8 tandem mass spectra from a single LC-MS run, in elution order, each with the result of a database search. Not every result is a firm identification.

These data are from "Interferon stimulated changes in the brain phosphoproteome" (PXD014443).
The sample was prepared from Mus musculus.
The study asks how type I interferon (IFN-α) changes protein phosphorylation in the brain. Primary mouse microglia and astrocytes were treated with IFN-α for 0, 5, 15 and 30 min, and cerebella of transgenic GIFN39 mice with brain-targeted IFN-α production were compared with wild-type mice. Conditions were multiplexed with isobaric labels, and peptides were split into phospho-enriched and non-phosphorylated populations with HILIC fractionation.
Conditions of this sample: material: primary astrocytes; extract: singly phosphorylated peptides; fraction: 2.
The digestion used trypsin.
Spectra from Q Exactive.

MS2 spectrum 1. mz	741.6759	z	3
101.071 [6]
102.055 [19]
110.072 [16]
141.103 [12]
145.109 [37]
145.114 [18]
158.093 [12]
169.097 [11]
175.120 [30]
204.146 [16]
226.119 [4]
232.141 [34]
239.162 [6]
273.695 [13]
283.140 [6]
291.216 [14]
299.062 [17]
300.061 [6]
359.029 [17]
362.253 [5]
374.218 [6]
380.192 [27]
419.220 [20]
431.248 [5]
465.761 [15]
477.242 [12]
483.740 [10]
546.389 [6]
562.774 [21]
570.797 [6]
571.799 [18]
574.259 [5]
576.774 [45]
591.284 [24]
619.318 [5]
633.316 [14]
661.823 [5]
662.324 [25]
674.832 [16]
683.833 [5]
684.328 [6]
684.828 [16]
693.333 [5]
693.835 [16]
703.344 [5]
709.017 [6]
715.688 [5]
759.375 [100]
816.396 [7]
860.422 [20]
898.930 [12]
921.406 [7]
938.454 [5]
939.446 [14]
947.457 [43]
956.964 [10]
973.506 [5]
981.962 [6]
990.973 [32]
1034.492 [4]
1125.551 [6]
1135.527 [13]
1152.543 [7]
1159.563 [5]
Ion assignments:
101.071: immonium Q
102.055: immonium E
141.103: int PA-CO
145.109: tag ion
158.093: y1-NH3
169.097: int PA
175.120: y1
204.146: a1
232.141: b1
283.140: int PAN
380.192: y7²⁺
419.220: b7-H3PO4²⁺
477.242: y4
483.740: b8-H3PO4²⁺
574.259: y5-NH3
576.774: b10-H3PO4²⁺
591.284: y5
633.316: b11-H3PO4²⁺
662.324: y6
683.833: b12-H3PO4²⁺
684.328: b12-H3PO4²⁺ 13C
709.017: precursor-H3PO4³⁺
759.375: y7
860.422: y8
898.930: y17-H3PO4²⁺
947.457: y18-H3PO4²⁺
973.506: y9
1152.543: b10-H3PO4
1159.563: y11
Candidate sequences:
1) [iTRAQ4plex]-SPPREGS[Phospho]Q[Deamidated]GELTPANSQSR | strong
PTMs: an iTRAQ 4-plex tag on the N-terminus, phosphorylation on S7 and deamidation on Q8
Precursor mass error: -1.3 ppm
From protein: COP9 signalosome complex subunit 1 (Gps1, Q99LD4)
Order not fixed by the main ion series: P2-Q8, G9-E10, S16-S18

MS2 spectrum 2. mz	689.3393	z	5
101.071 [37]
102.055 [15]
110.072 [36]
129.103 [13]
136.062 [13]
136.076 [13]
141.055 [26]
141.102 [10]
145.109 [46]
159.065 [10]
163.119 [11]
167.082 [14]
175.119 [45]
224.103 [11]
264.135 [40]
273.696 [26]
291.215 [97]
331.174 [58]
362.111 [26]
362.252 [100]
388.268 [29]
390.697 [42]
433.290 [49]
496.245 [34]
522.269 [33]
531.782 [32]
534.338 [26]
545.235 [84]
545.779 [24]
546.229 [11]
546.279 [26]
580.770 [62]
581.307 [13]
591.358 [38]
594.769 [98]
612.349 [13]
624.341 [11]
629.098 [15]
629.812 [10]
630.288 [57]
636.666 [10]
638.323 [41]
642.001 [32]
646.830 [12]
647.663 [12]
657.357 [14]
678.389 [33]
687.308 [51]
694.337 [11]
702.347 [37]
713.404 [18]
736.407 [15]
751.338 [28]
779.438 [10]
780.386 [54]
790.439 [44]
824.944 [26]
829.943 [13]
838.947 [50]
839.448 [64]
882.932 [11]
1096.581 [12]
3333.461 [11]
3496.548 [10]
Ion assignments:
101.071: immonium Q
110.072: immonium H
136.076: immonium Y
145.109: tag ion
291.215: y1
331.174: b2
362.111: int PPS[Phospho]
362.252: y2
390.697: b6-H3PO4²⁺
433.290: y3
496.245: b8-H3PO4²⁺
534.338: y4
545.235: b8²⁺
545.779: b9-H3PO4²⁺
546.279: b9-H3PO4²⁺ 13C
591.358: y5
594.769: b9²⁺
624.341: b4
630.288: b10²⁺
638.323: b11-H3PO4²⁺
647.663: y17³⁺
678.389: y6
687.308: b11²⁺
694.337: b5-NH3
702.347: b12-H3PO4²⁺
713.404: y12²⁺
751.338: b12²⁺
779.438: y7
780.386: b6-H3PO4
790.439: y14²⁺
824.944: y15-H3PO4²⁺
1096.581: y10
Candidate sequences:
1) [iTRAQ4plex]-ADHRSS[Phospho]PNVANQPPS[Phospho]PGGK[iTRAQ4plex]GPYTSGTAAK[iTRAQ4plex] via the M+1 peak | strong
2) [iTRAQ4plex]-ADHRS[Phospho]SPNVANQPPS[Phospho]PGGK[iTRAQ4plex]GPYTSGTAAK[iTRAQ4plex] via the M+1 peak | very weak
Too few site-determining ions to place the modification firmly.
PTMs: an iTRAQ 4-plex tag on the N-terminus, phosphorylation on S6, phosphorylation on S15, an iTRAQ 4-plex tag on K19 and an iTRAQ 4-plex tag on K29
From protein: Afadin (Afdn, Q9QZQ1)
Order not fixed by the main ion series: A1-D2, H3-R4, S5-N8, P13-S15, P16-G17, G18-K19, G20-Y22

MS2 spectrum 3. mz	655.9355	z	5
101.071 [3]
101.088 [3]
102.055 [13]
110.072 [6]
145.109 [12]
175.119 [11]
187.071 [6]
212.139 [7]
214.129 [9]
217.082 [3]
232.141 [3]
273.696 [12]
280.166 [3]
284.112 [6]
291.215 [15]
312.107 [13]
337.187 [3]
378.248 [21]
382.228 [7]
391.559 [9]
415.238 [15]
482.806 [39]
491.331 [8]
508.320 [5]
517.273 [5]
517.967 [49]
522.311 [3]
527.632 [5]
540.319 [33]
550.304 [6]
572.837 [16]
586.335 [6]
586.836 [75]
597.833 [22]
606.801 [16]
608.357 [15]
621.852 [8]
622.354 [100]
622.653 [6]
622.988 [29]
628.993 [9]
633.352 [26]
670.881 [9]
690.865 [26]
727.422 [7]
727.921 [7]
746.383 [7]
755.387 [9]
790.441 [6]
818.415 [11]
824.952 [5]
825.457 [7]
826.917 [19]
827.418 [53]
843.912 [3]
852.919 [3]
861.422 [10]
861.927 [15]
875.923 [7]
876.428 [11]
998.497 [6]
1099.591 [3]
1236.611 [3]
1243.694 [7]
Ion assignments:
102.055: immonium E
145.109: tag ion
187.071: int DA
217.082: int SE
291.215: y1
378.248: y2
391.559: b8³⁺
415.238: b9³⁺
482.806: y6²⁺
491.331: y3
522.311: b7²⁺
540.319: y7²⁺
586.836: b8²⁺
597.833: y8²⁺
622.354: b9²⁺
633.352: y9²⁺
670.881: b10²⁺
690.865: y10²⁺
727.422: b11²⁺
727.921: b11²⁺ 13C
746.383: y11-H2O²⁺
755.387: y11²⁺
790.441: b13-H3PO4²⁺
818.415: y13-H2O²⁺
827.418: y13²⁺
861.927: y14-H3PO4²⁺
1243.694: b9
Candidate sequences:
1) [iTRAQ4plex]-K[iTRAQ4plex]TARPNSEAPLS[Phospho]GSEDADDSNK[iTRAQ4plex]LSK[iTRAQ4plex] via the M+2 peak | weak
2) [iTRAQ4plex]-K[iTRAQ4plex]TARPNSEAPLSGS[Phospho]EDADDSNK[iTRAQ4plex]LSK[iTRAQ4plex] via the M+2 peak | weak
Too few site-determining ions to place the modification firmly.
From protein: Eukaryotic translation initiation factor 5B (Eif5b, Q05D44)

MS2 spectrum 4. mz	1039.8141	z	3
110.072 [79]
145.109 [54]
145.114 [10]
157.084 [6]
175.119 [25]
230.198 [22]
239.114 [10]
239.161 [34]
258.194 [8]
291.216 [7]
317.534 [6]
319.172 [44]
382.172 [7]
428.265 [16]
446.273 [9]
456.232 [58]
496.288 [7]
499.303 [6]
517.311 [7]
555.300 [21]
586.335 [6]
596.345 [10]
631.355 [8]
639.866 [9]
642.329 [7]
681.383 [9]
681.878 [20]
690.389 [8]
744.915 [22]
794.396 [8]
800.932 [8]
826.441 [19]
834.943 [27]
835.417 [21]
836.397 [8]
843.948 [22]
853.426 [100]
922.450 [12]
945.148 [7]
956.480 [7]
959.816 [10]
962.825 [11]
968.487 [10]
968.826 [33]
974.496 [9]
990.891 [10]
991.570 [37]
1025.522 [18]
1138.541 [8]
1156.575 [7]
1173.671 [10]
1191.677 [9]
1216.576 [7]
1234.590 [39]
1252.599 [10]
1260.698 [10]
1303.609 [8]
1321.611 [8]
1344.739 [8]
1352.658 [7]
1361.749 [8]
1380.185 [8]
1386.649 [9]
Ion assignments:
110.072: immonium H
145.109: tag ion
175.119: y1
230.198: a1
239.114: int TH
258.194: b1
319.172: y3
428.265: b3-H2O
446.273: b3
456.232: y4
496.288: b7²⁺
499.303: b4-H2O
517.311: b4
555.300: y5
586.335: b5-H2O
596.345: b9²⁺
631.355: b10-NH3²⁺
639.866: b10²⁺
642.329: y6
681.383: b11-H2O²⁺
681.878: b11-NH3²⁺
690.389: b11²⁺
800.932: b13-NH3²⁺
835.417: y8-H2O
836.397: y8-NH3
843.948: b14-H3PO4²⁺
853.426: y8
922.450: y9-H3PO4
991.570: b7
1173.671: b9-H2O
1191.677: b9
1234.590: y12-H3PO4
1260.698: b10-H2O
1361.749: b11-H2O
Candidate sequences:
1) [iTRAQ4plex]-LTSASK[iTRAQ4plex]DSLSTHTS[Phospho]PSQS[Phospho]PNSVHGSR via the M+1 peak | weak
2) [iTRAQ4plex]-LTSASK[iTRAQ4plex]DSLST[Phospho]HTSPSQS[Phospho]PNSVHGSR via the M+1 peak | very weak
3) [iTRAQ4plex]-LTSASK[iTRAQ4plex]DSLS[Phospho]THTSPSQS[Phospho]PNSVHGSR via the M+1 peak | very weak
4) [iTRAQ4plex]-LTSASK[iTRAQ4plex]DSLSTHT[Phospho]SPSQS[Phospho]PNSVHGSR via the M+1 peak | very weak
Too few site-determining ions to place the modification firmly.
From protein: Rabenosyn-5 (Rbsn, Q80Y56)

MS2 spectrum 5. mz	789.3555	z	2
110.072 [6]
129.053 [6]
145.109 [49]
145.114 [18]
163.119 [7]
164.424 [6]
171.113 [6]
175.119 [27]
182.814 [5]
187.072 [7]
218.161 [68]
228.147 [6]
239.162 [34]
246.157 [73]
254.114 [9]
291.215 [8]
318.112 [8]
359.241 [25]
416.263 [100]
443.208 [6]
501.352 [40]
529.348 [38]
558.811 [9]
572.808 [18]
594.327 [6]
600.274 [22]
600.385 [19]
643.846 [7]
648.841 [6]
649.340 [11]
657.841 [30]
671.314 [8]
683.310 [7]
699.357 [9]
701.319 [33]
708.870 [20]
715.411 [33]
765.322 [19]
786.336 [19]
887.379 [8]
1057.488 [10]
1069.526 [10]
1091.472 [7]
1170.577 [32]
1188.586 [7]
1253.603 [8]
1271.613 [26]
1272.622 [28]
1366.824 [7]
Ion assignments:
145.109: tag ion
171.113: int LG
187.072: int AD
218.161: a1
246.157: b1
359.241: b2
416.263: b3
501.352: a4
529.348: b4
600.385: b5
657.841: b12-H3PO4²⁺
715.411: b6
765.322: y7-H3PO4
Candidate sequences:
1) [iTRAQ4plex]-TLGLADS[Phospho]GQ[Deamidated]RSTM[Oxidation] | weak

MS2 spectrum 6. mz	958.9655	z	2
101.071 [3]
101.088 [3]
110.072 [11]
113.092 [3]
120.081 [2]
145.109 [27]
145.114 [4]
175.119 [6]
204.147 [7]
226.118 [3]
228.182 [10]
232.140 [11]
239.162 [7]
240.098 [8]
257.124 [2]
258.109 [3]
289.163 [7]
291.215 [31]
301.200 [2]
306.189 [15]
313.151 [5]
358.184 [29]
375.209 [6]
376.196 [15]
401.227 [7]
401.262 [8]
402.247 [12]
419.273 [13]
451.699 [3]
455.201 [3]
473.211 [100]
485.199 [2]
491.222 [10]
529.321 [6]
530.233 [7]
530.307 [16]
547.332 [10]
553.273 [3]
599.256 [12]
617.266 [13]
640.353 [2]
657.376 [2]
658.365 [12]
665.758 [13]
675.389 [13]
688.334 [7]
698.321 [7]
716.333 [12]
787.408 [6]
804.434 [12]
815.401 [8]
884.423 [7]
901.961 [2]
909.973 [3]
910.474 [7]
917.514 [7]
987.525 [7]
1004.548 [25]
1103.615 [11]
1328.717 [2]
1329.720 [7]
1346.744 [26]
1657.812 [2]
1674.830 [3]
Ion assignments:
101.071: immonium Q
145.109: tag ion
204.147: a1
232.140: b1
240.098: int EQ-H2O
257.124: int QQ
258.109: int EQ
289.163: b2
291.215: y1
358.184: b3-H3PO4
401.262: y2-H2O
402.247: y2-NH3
419.273: y2
473.211: b4-H3PO4
529.321: y3-H2O
530.233: b5-H3PO4
530.307: y3-NH3
547.332: y3
617.266: b6-H3PO4
657.376: y4-H2O
658.365: y4-NH3
675.389: y4
716.333: b7-H3PO4
787.408: y5-NH3
804.434: y5
815.401: b8-H3PO4
909.973: precursor-H3PO4²⁺
910.474: precursor-H3PO4²⁺ 13C
917.514: y6
987.525: y7-NH3
1004.548: y7
1103.615: y8
1328.717: y11-H2O
1329.720: y11-NH3
1346.744: y11
Candidate sequences:
1) [iTRAQ4plex]-SGS[Phospho]N[Deamidated]GSVVSLEQQQK[iTRAQ4plex] | strong
PTMs: an iTRAQ 4-plex tag on the N-terminus, phosphorylation on S3, deamidation on N4 and an iTRAQ 4-plex tag on K15
Precursor mass error: +1.7 ppm
From protein: Kinesin-like protein KIF7 (Kif7, B7ZNG0)
Order not fixed by the main ion series: S3-N4, G5-V7

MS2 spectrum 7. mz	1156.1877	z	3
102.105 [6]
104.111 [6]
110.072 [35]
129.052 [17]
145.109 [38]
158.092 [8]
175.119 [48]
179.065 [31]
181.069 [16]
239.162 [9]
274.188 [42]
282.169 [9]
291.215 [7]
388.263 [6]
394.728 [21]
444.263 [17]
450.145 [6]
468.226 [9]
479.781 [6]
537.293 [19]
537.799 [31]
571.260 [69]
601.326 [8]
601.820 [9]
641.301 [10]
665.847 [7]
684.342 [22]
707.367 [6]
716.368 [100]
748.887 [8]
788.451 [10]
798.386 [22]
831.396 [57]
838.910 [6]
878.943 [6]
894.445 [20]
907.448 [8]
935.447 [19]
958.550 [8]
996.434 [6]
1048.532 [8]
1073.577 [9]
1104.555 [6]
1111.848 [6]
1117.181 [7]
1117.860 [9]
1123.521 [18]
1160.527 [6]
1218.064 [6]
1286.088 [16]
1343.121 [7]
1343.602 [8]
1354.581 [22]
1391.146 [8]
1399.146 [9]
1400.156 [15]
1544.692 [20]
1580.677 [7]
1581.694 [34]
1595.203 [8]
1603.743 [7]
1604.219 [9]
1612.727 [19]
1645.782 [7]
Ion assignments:
110.072: immonium H
145.109: tag ion
158.092: y1-NH3
175.119: y1
274.188: y2
282.169: b1
468.226: b7²⁺
571.260: b4
684.342: b5
716.368: y6
798.386: b6
831.396: y7
894.445: b15-H3PO4²⁺
907.448: a7
935.447: b7
996.434: y18-H3PO4²⁺
1048.532: b8
1160.527: y21-H3PO4²⁺
1354.581: y12
1580.677: y14
1581.694: y14 13C
Candidate sequences:
1) [iTRAQ4plex]-HSSDINHLVTQGRES[Phospho]PEGSYTDDANQEVR via the M+1 peak | moderate
2) [iTRAQ4plex]-HSSDINHLVT[Phospho]QGRESPEGSYTDDANQEVR via the M+1 peak | very weak
Too few site-determining ions to place the modification firmly.
From protein: Formin-binding protein 1-like (Fnbp1l, Q8K012)

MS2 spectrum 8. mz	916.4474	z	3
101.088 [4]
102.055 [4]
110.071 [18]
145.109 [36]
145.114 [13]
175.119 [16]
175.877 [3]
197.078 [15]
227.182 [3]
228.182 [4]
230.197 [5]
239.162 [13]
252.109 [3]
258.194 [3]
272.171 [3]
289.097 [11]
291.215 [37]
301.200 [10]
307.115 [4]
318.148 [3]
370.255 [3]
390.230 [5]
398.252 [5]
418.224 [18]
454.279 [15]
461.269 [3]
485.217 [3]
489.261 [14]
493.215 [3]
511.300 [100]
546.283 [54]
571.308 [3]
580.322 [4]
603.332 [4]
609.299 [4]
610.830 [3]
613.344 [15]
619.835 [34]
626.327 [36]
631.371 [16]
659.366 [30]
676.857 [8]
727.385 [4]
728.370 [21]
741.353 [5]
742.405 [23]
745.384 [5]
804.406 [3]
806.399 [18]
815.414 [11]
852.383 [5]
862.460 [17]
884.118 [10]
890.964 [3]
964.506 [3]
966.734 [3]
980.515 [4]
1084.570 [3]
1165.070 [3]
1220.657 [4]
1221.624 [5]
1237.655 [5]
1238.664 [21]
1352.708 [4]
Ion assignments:
110.071: immonium H
145.109: tag ion
230.197: a1
252.109: int HN
258.194: b1
289.097: int C[Carbamidomethyl]AG
291.215: y1
318.148: int GIM[Oxidation]
370.255: int PK[iTRAQ4plex]
390.230: a2
418.224: b2
454.279: y2
461.269: a3
489.261: b3
511.300: y3
546.283: b4
571.308: y7²⁺
609.299: y4-NH3
610.830: y8-H2O²⁺
613.344: int PK[iTRAQ4plex]QD
619.835: y8²⁺
626.327: y4
631.371: a5
659.366: b5
676.857: y9²⁺
728.370: int PK[iTRAQ4plex]QDN[Deamidated]
741.353: y5
742.405: b6-CH4SO
745.384: y10²⁺
806.399: b6
815.414: y12-H3PO4²⁺
852.383: y6-NH3
1220.657: y8-H2O
1238.664: y8
1352.708: y9
Candidate sequences:
1) [iTRAQ4plex]-LC[Carbamidomethyl]AGIM[Oxidation]ITAS[Phospho]HNPK[iTRAQ4plex]QDN[Deamidated]GYK[iTRAQ4plex] | strong
PTMs: an iTRAQ 4-plex tag on the N-terminus, carbamidomethylation on C2, oxidation on M6, phosphorylation on S10, an iTRAQ 4-plex tag on K14, deamidation on N17 and an iTRAQ 4-plex tag on K20
Precursor mass error: +0.7 ppm
From protein: Phosphopentomutase (Pgm2, Q7TSV4)
Order not fixed by the main ion series: I7-S10, K14-Q15